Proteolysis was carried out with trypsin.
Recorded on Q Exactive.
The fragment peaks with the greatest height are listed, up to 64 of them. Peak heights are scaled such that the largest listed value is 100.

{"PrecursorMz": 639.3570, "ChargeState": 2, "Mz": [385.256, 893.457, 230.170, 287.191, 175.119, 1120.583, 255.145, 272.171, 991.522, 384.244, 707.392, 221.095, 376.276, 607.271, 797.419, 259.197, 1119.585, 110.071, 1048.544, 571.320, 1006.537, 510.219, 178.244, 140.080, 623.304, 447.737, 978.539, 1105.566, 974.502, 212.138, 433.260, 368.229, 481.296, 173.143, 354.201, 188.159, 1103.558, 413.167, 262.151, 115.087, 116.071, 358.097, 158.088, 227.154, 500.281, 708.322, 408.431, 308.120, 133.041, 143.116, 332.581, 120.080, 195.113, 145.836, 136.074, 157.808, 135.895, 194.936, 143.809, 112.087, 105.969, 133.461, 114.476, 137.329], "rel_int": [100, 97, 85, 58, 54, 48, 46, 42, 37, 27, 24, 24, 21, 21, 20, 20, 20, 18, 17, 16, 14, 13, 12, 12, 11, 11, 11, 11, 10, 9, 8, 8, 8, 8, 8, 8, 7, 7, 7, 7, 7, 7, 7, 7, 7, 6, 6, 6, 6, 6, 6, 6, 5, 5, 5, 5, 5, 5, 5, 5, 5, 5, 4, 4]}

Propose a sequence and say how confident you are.
(tmt)-GPPPEADLPR
How sure: secure, 99%

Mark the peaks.
m/z 112.087: immonium R-NH3
m/z 175.119: y1
m/z 195.113: internal PP
m/z 230.170: whole tag
m/z 255.145: y2-NH3
m/z 259.197: a1
m/z 272.171: y2
m/z 287.191: b1
m/z 368.229: y3-NH3
m/z 384.244: b2
m/z 385.256: y3
m/z 413.167: internal PEAD
m/z 447.737: y8^2
m/z 481.296: b3
m/z 500.281: y4
m/z 510.219: internal PPEAD
m/z 571.320: y5
m/z 607.271: internal PPPEAD
m/z 623.304: internal PPEADL
m/z 707.392: b5
m/z 797.419: y7
m/z 893.457: b7
m/z 974.502: y9-NH3
m/z 978.539: a8
m/z 991.522: y9
m/z 1006.537: b8

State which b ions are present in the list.
b1, b2, b3, b5, b7 and b8.

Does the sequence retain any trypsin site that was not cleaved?
No site was missed.

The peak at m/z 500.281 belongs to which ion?
The signal at m/z 500.281 corresponds to y4, namely the last 4 residues (DLPR), charge 1+.